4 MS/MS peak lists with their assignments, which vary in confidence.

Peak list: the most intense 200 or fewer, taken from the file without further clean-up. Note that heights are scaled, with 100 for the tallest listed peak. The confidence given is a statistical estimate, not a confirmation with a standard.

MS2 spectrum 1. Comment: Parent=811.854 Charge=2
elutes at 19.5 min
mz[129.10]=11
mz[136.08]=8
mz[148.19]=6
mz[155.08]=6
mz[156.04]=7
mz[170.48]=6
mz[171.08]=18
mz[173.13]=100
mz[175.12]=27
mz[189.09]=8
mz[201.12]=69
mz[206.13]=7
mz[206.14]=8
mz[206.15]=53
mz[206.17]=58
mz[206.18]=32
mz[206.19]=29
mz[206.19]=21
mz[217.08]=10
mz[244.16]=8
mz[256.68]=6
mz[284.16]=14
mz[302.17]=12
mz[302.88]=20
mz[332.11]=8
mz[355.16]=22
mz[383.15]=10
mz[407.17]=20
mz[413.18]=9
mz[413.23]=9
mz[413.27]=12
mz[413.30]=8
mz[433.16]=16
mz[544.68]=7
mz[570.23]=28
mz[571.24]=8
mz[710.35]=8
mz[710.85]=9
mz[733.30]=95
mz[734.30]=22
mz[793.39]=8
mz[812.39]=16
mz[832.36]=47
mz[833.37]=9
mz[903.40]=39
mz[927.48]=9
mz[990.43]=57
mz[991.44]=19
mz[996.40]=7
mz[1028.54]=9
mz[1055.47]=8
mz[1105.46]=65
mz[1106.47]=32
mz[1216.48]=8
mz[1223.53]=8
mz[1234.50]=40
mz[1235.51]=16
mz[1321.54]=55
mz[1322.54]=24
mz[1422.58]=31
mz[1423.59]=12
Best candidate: no confident match
Precursor neutral mass: 1621.693 Da

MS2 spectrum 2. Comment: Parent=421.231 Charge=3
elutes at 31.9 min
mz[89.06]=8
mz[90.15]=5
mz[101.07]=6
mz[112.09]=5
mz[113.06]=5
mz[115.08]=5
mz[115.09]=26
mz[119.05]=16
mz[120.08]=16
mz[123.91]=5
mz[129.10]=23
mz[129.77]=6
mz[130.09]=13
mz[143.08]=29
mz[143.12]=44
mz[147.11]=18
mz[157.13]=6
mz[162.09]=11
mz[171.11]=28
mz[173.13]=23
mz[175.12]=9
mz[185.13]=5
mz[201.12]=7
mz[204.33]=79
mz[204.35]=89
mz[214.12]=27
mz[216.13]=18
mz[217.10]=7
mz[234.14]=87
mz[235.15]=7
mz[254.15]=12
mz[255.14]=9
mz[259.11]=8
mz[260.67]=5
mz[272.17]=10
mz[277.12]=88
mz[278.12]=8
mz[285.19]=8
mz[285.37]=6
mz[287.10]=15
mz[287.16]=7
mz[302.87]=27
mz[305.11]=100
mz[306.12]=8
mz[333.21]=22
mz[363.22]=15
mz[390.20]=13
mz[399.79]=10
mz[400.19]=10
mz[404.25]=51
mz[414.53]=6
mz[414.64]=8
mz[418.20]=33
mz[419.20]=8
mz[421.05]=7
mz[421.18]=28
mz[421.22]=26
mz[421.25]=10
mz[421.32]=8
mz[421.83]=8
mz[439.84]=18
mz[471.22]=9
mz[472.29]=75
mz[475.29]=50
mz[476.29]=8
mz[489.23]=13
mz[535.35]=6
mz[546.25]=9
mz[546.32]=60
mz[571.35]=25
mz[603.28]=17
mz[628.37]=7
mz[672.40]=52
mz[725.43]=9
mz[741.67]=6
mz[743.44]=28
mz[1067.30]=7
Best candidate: (+42.01)-DFLAGGIAAAVSK
Probability correct: 0.70
Competing matches: none of these 0.30
Precursor neutral mass: 1260.671 Da
Fragment assignments: 147.11: y(1), 234.14: y(2), 333.21: y(3), 404.25: y(4), 475.29: y(5), 546.32: y(6), 305.11: b(2), 418.20: b(3), 489.23: b(4), 546.25: b(5), 603.28: b(6), 129.10: y(1)-H2O, 130.09: y(1)-NH3, 216.13: y(2)-H2O, 287.10: b(2)-H2O, 400.19: b(3)-H2O, 471.22: b(4)-H2O, 277.12: a(2), 390.20: a(3), 115.09: internal AA-CO, 143.08: internal AA, 143.12: internal GI-CO, 157.13: internal LA-CO, 171.11: internal GI, 185.13: internal LA, 214.12: internal AAA, 120.08: imm. F, 235.15: y(2) isotope, 278.12: a(2) isotope, 306.12: b(2) isotope, 419.20: b(3) isotope, 476.29: y(5) isotope

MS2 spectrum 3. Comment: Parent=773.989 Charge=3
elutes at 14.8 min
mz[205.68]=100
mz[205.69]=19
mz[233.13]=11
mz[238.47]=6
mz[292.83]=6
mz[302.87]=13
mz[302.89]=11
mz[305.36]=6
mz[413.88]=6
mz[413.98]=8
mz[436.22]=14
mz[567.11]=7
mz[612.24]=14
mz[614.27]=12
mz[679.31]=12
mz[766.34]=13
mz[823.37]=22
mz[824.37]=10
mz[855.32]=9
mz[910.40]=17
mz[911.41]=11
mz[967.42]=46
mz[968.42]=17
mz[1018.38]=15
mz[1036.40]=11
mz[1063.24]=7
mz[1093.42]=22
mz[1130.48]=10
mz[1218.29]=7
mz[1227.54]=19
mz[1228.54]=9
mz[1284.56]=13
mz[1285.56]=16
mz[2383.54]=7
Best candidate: HGSGSGQ(+0.98)SSSYGPYGSGSGWSSSR
Probability correct: 0.80
Competing matches: none of these 0.20
Precursor neutral mass: 2318.945 Da
Fragment assignments: 436.22: y(4), 679.31: y(6), 766.34: y(7), 823.37: y(8), 910.40: y(9), 967.42: y(10), 1130.48: y(11), 1227.54: y(12), 614.27: y(12)++, 1284.56: y(13), 612.24: b(7), 1036.40: b(11), 1093.42: b(12), 855.32: b(10)-H2O, 1018.38: b(11)-H2O, 824.37: y(8) isotope, 911.41: y(9) isotope, 968.42: y(10) isotope, 1228.54: y(12) isotope, 1285.56: y(13) isotope

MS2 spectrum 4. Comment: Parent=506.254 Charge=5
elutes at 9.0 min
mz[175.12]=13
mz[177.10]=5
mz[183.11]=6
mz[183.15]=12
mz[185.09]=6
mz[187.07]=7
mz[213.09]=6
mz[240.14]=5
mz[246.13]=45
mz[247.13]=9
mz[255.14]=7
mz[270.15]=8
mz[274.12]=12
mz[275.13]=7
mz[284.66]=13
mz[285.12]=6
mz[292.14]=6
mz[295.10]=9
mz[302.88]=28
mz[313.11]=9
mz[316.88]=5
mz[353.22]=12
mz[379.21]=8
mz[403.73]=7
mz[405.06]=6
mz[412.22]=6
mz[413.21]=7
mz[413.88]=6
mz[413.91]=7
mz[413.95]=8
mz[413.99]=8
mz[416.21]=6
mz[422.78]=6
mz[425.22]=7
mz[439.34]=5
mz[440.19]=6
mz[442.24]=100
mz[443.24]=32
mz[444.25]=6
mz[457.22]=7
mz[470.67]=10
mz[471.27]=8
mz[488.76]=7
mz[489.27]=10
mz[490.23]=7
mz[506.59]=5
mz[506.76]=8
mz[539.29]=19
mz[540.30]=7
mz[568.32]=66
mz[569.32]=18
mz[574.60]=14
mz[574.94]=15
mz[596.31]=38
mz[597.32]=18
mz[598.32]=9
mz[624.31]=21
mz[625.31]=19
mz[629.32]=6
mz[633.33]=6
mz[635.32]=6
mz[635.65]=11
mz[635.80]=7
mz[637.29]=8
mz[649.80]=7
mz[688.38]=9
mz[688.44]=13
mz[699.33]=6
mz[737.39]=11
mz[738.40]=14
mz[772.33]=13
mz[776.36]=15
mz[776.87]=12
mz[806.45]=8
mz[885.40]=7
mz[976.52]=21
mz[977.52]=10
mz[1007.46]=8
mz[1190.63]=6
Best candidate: GPVGPHGPP(+15.99)GKDGTSGHP(+15.99)GPIGPP(+15.99)GPR
Probability correct: 0.35
Competing matches: none of these 0.65
Precursor neutral mass: 2526.234 Da
Fragment assignments: 175.12: y(1), 442.24: y(4), 539.29: y(5), 270.15: y(5)++, 596.31: y(6), 806.45: y(8), 403.73: y(8)++, 976.52: y(10), 488.76: y(10)++, 629.32: y(13)++, 776.36: b(17)++, 574.60: b(19)+++, 255.14: y(2)-NH3, 425.22: y(4)-NH3, 699.33: b(16)-NH3++, 292.14: internal GPH, 443.24: y(4) isotope, 444.25: y(4) 2nd isotope, 540.30: y(5) isotope, 574.94: b(19)+++ isotope, 597.32: y(6) isotope, 598.32: y(6) 2nd isotope, 776.87: b(17)++ isotope, 977.52: y(10) isotope

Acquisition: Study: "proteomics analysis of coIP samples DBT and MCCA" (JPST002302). Source organism: Mus musculus. Proteins were digested with trypsin. Mass spectrometer Q Exactive, fragmentation HCD.